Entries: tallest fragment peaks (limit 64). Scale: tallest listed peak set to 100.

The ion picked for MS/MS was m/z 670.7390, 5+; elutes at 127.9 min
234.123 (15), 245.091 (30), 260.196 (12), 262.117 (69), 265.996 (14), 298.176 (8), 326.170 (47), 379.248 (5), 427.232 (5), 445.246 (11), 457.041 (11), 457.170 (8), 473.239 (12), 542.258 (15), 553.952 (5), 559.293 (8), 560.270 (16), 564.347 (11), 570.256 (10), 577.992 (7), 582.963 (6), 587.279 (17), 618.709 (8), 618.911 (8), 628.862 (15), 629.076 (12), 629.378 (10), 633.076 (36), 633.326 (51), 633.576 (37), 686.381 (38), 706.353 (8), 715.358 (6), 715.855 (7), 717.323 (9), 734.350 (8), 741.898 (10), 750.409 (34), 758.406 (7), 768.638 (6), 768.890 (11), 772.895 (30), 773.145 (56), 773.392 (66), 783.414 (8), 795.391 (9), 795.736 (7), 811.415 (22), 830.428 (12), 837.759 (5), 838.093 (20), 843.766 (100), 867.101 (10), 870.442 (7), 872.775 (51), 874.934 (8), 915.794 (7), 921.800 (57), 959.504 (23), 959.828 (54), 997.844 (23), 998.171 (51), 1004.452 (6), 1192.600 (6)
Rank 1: FNPDIFSPGVRFPESC(+57.02)QDEVRDQKQLLK, confident, 99%
Modified residues: carbamidomethylation on C16 | Chemical formula: C148H229N41O46S | Matched intensity: 57% | Bond coverage: 15 of 27 | Order taken from the database: F1-N2, G9-E14, V20-D22, Q23-L26, L27-K28
Peak assignments:
234.123 15 a2
245.091 30 b2-NH3
260.196 12 y2
262.117 69 b2
265.996 14 n/a
298.176 8 n/a
326.170 47 PDI internal
379.248 5 y6^2
427.232 5 n/a
445.246 11 IFSP internal
457.041 11 n/a
457.170 8 b4-NH3
473.239 12 PDIF internal
542.258 15 n/a
553.952 5 y13^3
559.293 8 n/a
560.270 16 PDIFS internal
564.347 11 y9^2
570.256 10 b5-NH3
577.992 7 n/a
582.963 6 y14^3
587.279 17 b5
618.709 8 n/a
618.911 8 n/a
628.862 15 y10^2
629.076 12 n/a
629.378 10 n/a
633.076 36 n/a
633.326 51 n/a
633.576 37 n/a
686.381 38 y11^2
706.353 8 a6
715.358 6 n/a
715.855 7 n/a
717.323 9 b6-NH3
734.350 8 b6
741.898 10 y12-NH3^2
750.409 34 y12^2
758.406 7 n/a
768.638 6 n/a
768.890 11 n/a
772.895 30 n/a
773.145 56 n/a
773.392 66 n/a
783.414 8 n/a
795.391 9 n/a
795.736 7 n/a
811.415 22 y20^3
830.428 12 y13^2
837.759 5 n/a
838.093 20 n/a
843.766 100 y21^3
867.101 10 n/a
870.442 7 n/a
872.775 51 y22^3
874.934 8 n/a
915.794 7 n/a
921.800 57 y23^3
959.504 23 y24^3
959.828 54 n/a
997.844 23 y25^3
998.171 51 y25^3 M+1
1004.452 6 n/a
1192.600 6 n/a

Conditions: Organisms in this study: Homo sapiens and Mus musculus. The digest was prepared with trypsin. The instrument used was Q Exactive.